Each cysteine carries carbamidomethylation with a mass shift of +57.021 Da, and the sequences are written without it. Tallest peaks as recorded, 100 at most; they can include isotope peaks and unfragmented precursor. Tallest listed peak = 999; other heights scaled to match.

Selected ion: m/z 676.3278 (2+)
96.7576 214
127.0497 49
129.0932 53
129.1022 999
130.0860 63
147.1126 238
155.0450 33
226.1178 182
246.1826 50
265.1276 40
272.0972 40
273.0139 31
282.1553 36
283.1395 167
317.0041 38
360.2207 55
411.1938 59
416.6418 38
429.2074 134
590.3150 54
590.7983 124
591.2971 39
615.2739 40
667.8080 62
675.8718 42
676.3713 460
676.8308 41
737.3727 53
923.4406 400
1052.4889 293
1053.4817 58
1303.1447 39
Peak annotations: y1 147.1126, y2 246.1826, y3 360.2207, y5 590.3150, y6 737.3727, y8 923.4406, y9 1052.4889, y10++ 590.7983, b4 429.2074, b6 615.2739, y1-H2O 129.1022, y1-NH3 130.0860, b2-NH3 155.0450, b3-H2O 282.1553, b3-NH3 283.1395, b4-H2O 411.1938, p-NH3++ 667.8080, y10++ M+1 591.2971
Assignment: GNKEGEFETNVK
ID confidence: firm
Modified residues: none; Chemical formula: C57H90N16O22; Mass error: -0.4 ppm; Share of listed intensity explained: 69%; Bonds covered: 8 of 11; Protein: SCP domain-containing protein (TRIADDRAFT_63799, B3RTD2)

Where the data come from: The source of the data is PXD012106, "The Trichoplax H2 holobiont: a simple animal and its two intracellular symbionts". Sample organism: Trichoplax sp. H2. Recorded for this sample: material: whole animals. The peptides come from proteins digested with trypsin. Setup: Q Exactive, HCD.